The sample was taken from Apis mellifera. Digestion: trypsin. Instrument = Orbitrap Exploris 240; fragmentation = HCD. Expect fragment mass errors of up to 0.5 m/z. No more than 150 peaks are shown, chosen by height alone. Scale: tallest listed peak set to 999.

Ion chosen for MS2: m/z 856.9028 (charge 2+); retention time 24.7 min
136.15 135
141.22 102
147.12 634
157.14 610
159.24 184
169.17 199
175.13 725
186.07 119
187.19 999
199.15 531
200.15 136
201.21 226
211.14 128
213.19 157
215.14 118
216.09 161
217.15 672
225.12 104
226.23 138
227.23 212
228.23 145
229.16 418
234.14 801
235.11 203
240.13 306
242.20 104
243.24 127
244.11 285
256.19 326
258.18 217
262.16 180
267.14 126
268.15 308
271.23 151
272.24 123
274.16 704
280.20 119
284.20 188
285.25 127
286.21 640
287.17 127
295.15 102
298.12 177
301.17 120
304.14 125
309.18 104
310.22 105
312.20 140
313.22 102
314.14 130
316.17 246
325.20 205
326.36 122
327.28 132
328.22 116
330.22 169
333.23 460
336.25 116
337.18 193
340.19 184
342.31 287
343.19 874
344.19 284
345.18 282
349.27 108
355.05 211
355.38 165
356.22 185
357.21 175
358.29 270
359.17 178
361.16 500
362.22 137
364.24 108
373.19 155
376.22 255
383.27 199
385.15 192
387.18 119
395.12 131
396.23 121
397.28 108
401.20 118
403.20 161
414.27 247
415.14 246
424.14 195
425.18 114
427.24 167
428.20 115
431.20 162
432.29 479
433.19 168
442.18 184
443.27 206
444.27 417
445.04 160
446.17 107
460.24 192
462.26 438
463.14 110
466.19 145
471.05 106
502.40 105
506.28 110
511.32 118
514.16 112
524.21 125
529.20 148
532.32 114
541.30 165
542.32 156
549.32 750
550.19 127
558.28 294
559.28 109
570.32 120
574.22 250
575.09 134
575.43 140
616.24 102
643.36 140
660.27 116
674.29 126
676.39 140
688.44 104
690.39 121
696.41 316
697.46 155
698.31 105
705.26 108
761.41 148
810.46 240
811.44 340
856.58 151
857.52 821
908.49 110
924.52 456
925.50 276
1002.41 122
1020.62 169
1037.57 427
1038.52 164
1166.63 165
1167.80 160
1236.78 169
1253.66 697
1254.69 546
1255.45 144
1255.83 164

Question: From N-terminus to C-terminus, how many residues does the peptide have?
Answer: Residue count: 16.

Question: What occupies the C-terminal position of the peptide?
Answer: Lysine, i.e. K.

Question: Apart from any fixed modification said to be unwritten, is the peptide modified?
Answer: No modifications to list.

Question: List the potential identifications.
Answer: SSEGVSEINNFSEVSK [confident, 99%]

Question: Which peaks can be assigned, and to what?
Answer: 234.14 is y_2, 333.23 is y_3, 462.26 is y_4, 549.32 is y_5, 696.41 is y_6, 810.46 is y_7, 924.52 is y_8, 1037.57 is y_9, 1166.63 is y_10, 1253.66 is y_11, 175.13 is b_2, 304.14 is b_3, 361.16 is b_4, 460.24 is b_5, 676.39 is b_7, 316.17 is y_3-17, 532.32 is y_5-17, 157.14 is b_2-18, 286.21 is b_3-18, 343.19 is b_4-18, 442.18 is b_5-18, 529.20 is b_6-18, 147.12 is y_1 or a_2, 362.22 is b_4 13C, 463.14 is y_4 13C, 550.19 is y_5 13C, 697.46 is y_6 13C, 925.50 is y_8 13C, 1038.52 is y_9 13C, 1254.69 is y_11 13C

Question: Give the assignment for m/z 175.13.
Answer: That peak, m/z 175.13, is b_2: the first 2 residues (SS), charge 1+.

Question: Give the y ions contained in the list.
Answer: y2, y3, y4, y5, y6, y7, y8, y9, y10 and y11.

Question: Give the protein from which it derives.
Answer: MOG interacting and ectopic P-granules protein 1 (LOC409717, A0A7M7GXU6), residues 137 to 152.